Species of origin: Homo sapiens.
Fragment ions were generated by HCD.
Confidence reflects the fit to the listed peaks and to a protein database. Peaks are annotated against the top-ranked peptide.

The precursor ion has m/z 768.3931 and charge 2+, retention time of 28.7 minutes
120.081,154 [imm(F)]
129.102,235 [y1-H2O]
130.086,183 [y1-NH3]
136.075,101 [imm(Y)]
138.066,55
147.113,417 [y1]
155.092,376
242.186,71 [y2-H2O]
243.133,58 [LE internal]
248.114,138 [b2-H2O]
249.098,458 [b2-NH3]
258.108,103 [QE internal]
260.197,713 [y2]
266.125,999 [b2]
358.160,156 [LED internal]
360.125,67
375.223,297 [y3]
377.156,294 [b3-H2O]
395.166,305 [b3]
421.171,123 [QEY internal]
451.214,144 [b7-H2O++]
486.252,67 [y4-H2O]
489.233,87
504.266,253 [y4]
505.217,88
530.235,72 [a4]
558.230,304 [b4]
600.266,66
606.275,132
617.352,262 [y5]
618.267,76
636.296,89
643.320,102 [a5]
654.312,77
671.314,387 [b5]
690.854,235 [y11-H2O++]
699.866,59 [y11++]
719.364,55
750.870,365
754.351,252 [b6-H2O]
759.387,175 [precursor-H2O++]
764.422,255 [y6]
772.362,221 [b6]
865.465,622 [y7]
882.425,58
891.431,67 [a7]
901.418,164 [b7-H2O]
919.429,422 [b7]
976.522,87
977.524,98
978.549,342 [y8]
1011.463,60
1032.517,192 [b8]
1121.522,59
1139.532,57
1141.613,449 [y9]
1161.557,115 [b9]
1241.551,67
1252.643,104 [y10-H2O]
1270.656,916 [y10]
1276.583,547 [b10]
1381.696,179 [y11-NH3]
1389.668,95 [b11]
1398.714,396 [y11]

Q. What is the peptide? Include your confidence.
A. {"HQEYITFLEDLK": 0.99}